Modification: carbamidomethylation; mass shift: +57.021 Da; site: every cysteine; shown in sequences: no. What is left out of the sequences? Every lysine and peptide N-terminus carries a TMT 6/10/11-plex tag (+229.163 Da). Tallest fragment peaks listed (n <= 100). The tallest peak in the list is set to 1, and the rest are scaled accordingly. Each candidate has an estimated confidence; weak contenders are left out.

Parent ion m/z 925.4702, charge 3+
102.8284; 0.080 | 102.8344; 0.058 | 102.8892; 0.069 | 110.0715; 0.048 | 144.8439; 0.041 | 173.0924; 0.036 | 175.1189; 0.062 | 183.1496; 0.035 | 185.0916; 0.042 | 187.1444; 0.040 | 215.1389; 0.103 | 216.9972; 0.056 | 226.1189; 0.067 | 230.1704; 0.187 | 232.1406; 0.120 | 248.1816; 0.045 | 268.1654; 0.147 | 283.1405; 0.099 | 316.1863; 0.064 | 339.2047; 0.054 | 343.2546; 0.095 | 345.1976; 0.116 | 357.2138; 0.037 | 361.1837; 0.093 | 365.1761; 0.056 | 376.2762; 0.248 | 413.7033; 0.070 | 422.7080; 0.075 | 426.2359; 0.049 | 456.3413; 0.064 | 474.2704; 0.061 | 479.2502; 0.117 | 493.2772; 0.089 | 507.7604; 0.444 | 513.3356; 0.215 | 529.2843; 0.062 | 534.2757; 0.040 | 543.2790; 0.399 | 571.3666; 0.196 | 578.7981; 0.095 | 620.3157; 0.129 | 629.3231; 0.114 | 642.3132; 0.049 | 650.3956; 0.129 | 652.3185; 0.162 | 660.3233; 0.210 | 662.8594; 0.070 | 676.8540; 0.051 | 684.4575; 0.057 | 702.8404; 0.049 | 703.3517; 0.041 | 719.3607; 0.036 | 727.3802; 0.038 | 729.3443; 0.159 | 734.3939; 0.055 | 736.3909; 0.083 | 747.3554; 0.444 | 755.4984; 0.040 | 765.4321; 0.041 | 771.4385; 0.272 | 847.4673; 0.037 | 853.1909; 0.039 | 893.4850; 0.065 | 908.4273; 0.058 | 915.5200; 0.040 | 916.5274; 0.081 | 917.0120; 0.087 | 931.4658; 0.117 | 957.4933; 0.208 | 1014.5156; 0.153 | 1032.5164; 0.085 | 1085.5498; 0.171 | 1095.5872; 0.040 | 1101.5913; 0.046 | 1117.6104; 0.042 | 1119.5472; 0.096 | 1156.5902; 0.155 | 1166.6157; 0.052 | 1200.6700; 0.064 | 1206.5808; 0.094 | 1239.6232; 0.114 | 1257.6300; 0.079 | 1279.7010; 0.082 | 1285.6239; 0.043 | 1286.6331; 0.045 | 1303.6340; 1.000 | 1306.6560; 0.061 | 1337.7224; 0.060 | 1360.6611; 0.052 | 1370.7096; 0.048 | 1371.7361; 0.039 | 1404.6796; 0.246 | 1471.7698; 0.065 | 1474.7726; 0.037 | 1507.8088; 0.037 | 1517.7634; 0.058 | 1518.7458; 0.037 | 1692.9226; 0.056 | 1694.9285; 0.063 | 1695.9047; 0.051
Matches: {"DPSMSPLGAATLTPSSTCPSLIEGR": "near certain"}
Chemical formula: C114[13C]4H197N30[15N]O41S2
Monoisotopic mass: 2773.3829 Da
Intensity explained: 57%
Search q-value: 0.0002
Protein's organism: Rattus norvegicus
Observed mass: 2773.389 Da
Fragment assignments:
173.0924,int AT
175.1189,y1
185.0916,int PS
187.1444,int TL-CO
215.1389,int TL
230.1704,intact tag
232.1406,y2
268.1654,int PLG
316.1863,int TLT
339.2047,int PLGA
345.1976,b1
357.2138,int AATL
361.1837,y3
474.2704,y4
507.7604,y9-H2O++
529.2843,b3
642.3132,b4-H2O
652.3185,y12++
660.3233,b4
702.8404,y13++
719.3607,a5
729.3443,b5-H2O
747.3554,b5
771.4385,y7
931.4658,y8
957.4933,b7
1014.5156,b8
1032.5164,y9
1085.5498,b9
1119.5472,y10
1156.5902,b10
1206.5808,y11
1239.6232,b11-H2O
1257.6300,b11
1285.6239,y12-H2O
1286.6331,y12-H2O isotope
1303.6340,y12
1370.7096,b12
1404.6796,y13
1471.7698,b13
1517.7634,y14

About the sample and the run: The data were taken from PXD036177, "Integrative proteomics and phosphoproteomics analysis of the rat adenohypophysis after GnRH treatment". Taxonomy: Rattus norvegicus. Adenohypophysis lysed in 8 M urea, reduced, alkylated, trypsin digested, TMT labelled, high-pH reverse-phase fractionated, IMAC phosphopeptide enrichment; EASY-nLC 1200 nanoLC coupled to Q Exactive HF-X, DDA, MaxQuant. Sample conditions: material: adenohypophysis; multiplexed conditions: negative control and GnRH (gonadorelin) treated. Protease for the digest: trypsin. MS/MS fragmentation: HCD.